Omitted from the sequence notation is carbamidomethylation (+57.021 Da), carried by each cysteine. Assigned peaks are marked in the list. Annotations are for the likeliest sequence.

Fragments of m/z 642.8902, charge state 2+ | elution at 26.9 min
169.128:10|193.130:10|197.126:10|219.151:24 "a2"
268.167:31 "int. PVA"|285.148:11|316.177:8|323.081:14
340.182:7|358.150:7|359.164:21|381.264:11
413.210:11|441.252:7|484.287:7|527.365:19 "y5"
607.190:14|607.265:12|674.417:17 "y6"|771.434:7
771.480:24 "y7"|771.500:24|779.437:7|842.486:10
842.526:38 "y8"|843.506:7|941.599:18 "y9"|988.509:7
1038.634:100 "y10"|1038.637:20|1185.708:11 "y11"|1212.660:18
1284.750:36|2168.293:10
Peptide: VFPVAPFPAVIK (confidence 99%)
Modified residues: none | Elemental formula: C66H101N13O13 | Calculated mass: 1283.7642 Da | Explained intensity: 48% | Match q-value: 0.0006 | Precursor neutral mass: 1283.766 Da

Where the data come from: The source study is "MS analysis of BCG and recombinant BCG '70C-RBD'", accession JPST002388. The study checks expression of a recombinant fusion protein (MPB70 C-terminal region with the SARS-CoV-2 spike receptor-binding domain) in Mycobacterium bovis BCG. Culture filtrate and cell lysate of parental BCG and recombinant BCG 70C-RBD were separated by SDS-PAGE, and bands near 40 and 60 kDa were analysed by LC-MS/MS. Recorded for this sample: organism: Mycobacterium bovis BCG; medium: Sauton medium; extract: SDS-PAGE gel band, in-gel trypsin digest. Enzyme used for proteolysis: trypsin. Data acquired on TripleTOF 5600.